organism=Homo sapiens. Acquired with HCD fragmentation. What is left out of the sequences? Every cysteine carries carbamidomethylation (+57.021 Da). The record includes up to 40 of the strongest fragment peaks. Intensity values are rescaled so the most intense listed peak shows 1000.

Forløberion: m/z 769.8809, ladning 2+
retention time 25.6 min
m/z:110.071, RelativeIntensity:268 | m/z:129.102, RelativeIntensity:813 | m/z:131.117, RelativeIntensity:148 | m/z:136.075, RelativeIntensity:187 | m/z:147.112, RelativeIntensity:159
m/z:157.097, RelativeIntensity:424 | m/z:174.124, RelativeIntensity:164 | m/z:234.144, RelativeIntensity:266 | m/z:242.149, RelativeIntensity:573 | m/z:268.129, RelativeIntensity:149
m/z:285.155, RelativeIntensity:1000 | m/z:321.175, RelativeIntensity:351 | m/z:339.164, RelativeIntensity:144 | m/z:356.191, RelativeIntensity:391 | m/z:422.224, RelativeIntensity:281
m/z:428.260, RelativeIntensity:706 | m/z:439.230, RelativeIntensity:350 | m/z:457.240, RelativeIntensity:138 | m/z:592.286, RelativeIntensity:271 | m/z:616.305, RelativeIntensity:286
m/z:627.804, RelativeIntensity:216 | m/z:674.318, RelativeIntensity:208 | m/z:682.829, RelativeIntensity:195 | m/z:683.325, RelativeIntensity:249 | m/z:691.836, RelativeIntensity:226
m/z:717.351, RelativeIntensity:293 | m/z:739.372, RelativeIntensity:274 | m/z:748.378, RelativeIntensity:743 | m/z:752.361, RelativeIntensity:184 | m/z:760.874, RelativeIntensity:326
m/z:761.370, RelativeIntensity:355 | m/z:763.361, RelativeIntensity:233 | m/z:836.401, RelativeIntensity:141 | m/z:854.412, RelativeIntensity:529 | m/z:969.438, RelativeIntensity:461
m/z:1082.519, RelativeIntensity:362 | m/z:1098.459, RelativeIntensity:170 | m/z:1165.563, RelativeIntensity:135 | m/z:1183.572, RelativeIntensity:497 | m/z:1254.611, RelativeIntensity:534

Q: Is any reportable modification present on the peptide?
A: Yes. On the peptide: carbamylation on the N-terminus.

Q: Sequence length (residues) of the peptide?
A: 14 residues long.

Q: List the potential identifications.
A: [+43.0058]-LQATLDHTGHTSSK
Certainty: very strong, 99%
Competing matches: none close

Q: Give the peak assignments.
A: 110.071 is H immonium; 129.102 is a1; 147.112 is y1; 157.097 is b1; 234.144 is y2; 268.129 is b2-17; 285.155 is b2; 321.175 is y3; 339.164 is b3-17; 356.191 is b3; 422.224 is y4; 439.230 is b4-18; 457.240 is b4; 592.286 is y11(2+); 616.305 is y6; 627.804 is y12(2+); 682.829 is y13-18(2+); 683.325 is y13-17(2+); 691.836 is y13(2+); 717.351 is y7; 760.874 is precursor-18(2+); 761.370 is precursor-17(2+); 836.401 is y8-18; 854.412 is y8; 969.438 is y9; 1082.519 is y10; 1165.563 is y11-18; 1183.572 is y11; 1254.611 is y12

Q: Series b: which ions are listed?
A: b1, b2, b3 and b4.

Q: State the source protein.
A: Peptidase inhibitor 16 (PI16, Q6UXB8), residues 383 to 396.

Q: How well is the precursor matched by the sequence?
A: Since the calculated m/z is 769.8815, the error works out to -0.8 ppm.

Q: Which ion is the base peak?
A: The ion at m/z 285.155 is b2, corresponding to the first 2 residues (LQ), charge 1+.